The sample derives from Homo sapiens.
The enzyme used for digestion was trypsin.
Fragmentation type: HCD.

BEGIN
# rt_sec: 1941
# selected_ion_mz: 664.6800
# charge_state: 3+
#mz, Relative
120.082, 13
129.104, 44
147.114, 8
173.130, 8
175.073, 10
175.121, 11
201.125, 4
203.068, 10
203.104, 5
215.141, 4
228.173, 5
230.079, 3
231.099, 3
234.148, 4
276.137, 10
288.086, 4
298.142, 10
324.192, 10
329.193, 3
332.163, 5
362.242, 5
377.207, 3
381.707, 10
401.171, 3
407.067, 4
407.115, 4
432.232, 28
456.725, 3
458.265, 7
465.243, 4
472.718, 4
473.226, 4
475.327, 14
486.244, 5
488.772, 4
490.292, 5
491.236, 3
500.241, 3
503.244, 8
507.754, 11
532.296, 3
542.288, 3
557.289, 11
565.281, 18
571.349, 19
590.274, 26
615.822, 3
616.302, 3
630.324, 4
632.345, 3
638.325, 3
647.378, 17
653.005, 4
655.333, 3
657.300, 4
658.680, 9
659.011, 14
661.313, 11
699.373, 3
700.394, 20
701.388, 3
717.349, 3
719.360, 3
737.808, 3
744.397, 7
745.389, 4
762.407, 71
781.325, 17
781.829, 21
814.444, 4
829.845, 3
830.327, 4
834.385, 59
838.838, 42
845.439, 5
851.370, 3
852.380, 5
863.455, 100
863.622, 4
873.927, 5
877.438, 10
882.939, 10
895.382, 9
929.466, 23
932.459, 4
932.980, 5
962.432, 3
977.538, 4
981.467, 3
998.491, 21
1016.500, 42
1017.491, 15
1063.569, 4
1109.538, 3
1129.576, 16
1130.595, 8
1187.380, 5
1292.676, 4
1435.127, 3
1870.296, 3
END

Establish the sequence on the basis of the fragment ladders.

A precursor at m/z 664.6800 with charge 3+ means a neutral mass of 1991.018 Da.

y series from the C-terminal end, starting value H2O + H+ (19.018):
y1 147.114: +128.096 = K
y2 234.148: +87.034 = S
y3 362.242: +128.094 = K
y4 475.327: +113.085 = L/I
y6 647.378: +172.051 = a mass that would fit D + G
y7 762.407: +115.029 = tentatively D
y8 863.455: +101.048 = T
y10 1063.569: +200.114 = a mass that would fit L/I + S, or T + V
Beyond the last y ion, up to the whole peptide (MH+): 928.46 = a gap, not read here

From the N-terminus, the b series, with one proton (1.007) as its origin:
b2 228.173: +227.166 = a mass that would fit K + V
b4 458.265: +230.092 = a mass that would fit E + T, or M + V
b5 571.349: +113.084 = L/I
b6 700.394: +129.045 = E
b7 814.444: +114.050 = N
b8 929.466: +115.022 = D
b9 1016.500: +87.034 = S
b10 1129.576: +113.076 = L/I

Reading, N- to C-terminus: [227.166][230.092]LENDSLT[115.029][172.051]LKSK (unresolved stretches are given as masses). Each L may be isoleucine.

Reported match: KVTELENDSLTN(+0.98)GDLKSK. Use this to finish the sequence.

The gap of 227.166 is KV, calculated 227.163.
The gap of 230.092 is TE, calculated 230.090.
The gap of 115.029 is N(+0.98), calculated 115.027.
The gap of 172.051 is GD, calculated 172.048.
Calculated mass 1991.006 Da; observed 1991.018 Da.

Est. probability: 99%
Annotated peaks: 147.114: y1, 234.148: y2, 362.242: y3, 475.327: y4, 647.378: y6, 324.192: y6++, 762.407: y7, 381.707: y7++, 863.455: y8, 432.232: y8++, 488.772: y9++, 1063.569: y10, 532.296: y10++, 882.939: y16++, 932.459: y17++, 228.173: b2, 458.265: b4, 571.349: b5, 700.394: b6, 814.444: b7, 929.466: b8, 465.243: b8++, 1016.500: b9, 1129.576: b10, 615.822: b11++, 129.104: y1-H2O, 744.397: y7-H2O, 745.389: y7-NH3, 845.439: y8-H2O, 873.927: y16-H2O++, 456.725: b8-NH3++, 998.491: b9-H2O, 500.241: b9-NH3++, 658.680: precursor-H2O+++, 659.011: precursor-NH3+++, 173.130: internal VT-CO, 175.073: internal DS-CO, 201.125: internal VT, 203.068: internal DS, 203.104: internal TE-CO, 215.141: internal LT, 230.079: internal ND, 231.099: internal TE, 288.086: internal N(+0.98)GD, 401.171: internal N(+0.98)GDL, 473.226: internal TELE